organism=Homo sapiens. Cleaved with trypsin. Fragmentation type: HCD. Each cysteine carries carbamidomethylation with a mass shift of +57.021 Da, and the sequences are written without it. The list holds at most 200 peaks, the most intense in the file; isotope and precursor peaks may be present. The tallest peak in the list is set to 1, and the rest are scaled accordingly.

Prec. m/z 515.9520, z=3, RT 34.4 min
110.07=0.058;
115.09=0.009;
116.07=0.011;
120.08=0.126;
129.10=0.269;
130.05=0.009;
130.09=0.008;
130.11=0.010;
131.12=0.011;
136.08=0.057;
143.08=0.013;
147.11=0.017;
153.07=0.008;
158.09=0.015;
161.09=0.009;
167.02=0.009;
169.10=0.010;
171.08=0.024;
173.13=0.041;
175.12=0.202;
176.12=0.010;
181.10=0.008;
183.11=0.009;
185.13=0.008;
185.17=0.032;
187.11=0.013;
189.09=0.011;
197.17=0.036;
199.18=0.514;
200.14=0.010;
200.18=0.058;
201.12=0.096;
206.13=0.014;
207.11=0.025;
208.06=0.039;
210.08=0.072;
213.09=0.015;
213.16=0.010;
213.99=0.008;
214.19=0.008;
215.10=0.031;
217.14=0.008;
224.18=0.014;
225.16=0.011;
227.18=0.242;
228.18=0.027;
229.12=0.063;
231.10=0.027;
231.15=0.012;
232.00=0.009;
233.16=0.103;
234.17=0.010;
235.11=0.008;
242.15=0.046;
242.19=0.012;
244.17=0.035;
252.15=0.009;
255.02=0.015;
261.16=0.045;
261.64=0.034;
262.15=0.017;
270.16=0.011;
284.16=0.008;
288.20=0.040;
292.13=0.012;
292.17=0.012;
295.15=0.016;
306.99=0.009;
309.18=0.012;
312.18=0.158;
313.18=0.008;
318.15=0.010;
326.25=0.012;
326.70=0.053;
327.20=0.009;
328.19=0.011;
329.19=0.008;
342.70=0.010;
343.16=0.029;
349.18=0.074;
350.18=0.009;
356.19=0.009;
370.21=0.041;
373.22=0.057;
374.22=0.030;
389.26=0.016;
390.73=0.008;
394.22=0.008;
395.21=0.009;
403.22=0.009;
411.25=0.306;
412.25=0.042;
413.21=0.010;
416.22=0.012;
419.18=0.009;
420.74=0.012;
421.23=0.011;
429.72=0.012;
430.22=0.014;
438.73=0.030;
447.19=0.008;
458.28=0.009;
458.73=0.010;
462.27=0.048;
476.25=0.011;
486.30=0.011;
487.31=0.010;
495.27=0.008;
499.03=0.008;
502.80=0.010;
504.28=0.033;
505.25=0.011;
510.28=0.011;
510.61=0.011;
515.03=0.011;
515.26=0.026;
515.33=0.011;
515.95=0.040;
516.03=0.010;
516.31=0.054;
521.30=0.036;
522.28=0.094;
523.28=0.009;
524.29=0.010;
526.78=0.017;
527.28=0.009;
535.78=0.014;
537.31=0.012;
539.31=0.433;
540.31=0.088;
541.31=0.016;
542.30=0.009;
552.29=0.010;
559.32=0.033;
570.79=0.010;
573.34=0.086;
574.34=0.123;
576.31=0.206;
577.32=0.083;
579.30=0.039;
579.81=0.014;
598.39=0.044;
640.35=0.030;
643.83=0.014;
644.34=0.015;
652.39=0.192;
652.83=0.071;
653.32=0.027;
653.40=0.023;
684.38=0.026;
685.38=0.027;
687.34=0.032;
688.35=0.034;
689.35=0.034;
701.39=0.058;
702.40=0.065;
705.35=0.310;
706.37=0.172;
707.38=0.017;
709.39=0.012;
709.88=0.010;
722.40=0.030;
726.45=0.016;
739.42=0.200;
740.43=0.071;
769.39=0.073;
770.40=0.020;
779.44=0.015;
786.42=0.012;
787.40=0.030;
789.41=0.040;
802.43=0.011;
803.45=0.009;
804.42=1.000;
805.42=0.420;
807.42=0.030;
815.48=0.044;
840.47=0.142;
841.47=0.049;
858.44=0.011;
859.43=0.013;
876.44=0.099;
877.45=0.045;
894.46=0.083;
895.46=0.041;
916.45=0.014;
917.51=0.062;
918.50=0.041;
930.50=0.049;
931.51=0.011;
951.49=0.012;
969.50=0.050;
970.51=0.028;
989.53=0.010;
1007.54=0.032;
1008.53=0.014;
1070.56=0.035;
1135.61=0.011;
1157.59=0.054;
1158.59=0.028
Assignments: 110.07: imm. H, 120.08: imm. F, 158.09: y(1)-NH3, 161.09: int(ST-CO), 171.08: int(ST-H2O), 173.13: int(SL-CO), 175.12: y(1), 176.12: y(1) isotope, 183.11: int(SL-H2O), 189.09: int(ST), 201.12: int(SL), 206.13: y(3)++, 207.11: int(FS-CO), 213.09: int(TE-H2O), 214.19: a(2), 224.18: b(2)-H2O, 225.16: b(2)-NH3, 231.10: int(TE), 233.16: int(LF-CO), 234.17: int(LF-CO) isotope, 235.11: int(FS), 242.15: int(LQ), 242.19: b(2), 261.16: int(LF), 261.64: y(4)-NH3++, 262.15: y(4)-NH3++ isotope, 270.16: y(4)++, 295.15: y(2)-NH3, 312.18: y(2), 313.18: y(2) isotope, 326.70: y(5)++, 370.21: y(6)++, 389.26: b(3), 395.21: b(7)-H2O++, 411.25: y(3), 412.25: y(3) isotope, 419.18: int(STET), 420.74: y(7)++, 438.73: b(8)-H2O++, 458.28: b(4)-H2O, 476.25: y(8)-H2O++, 495.27: b(9)-H2O++, 504.28: b(9)++, 510.28: p-NH3+++, 510.61: p-NH3+++ isotope, 515.95: p+++, 521.30: y(4)-H2O, 522.28: y(4)-NH3, 523.28: y(4)-NH3 isotope, 526.78: y(9)-H2O++, 527.28: y(9)-H2O++ isotope, 535.78: y(9)++, 539.31: y(4), 540.31: y(4) isotope, 541.31: y(4) 2nd isotope, 559.32: b(5)-H2O, 579.30: y(10)++, 579.81: y(10)++ isotope, 643.83: y(11)-H2O++, 644.34: y(11)-H2O++ isotope, 652.39: y(5), 652.83: y(11)++, 689.35: b(6)-NH3, 722.40: y(6)-NH3, 739.42: y(6), 740.43: y(6) isotope, 789.41: b(7)-H2O, 807.42: b(7), 840.47: y(7), 841.47: y(7) isotope, 876.44: b(8)-H2O, 877.45: b(8)-H2O isotope, 894.46: b(8), 895.46: b(8) isotope, 951.49: y(8)-H2O, 969.50: y(8), 970.51: y(8) isotope, 989.53: b(9)-H2O, 1007.54: b(9), 1008.53: b(9) isotope, 1070.56: y(9), 1157.59: y(10), 1158.59: y(10) isotope
ID: KLFSTETSLQVHR [0.99]
Modified residues: none
Chemical formula: C68H112N20O21
Theoretical neutral mass: 1544.8311 Da
Intensity explained: 42%
Species: Homo sapiens
Order not shown by the fragments: K1-L2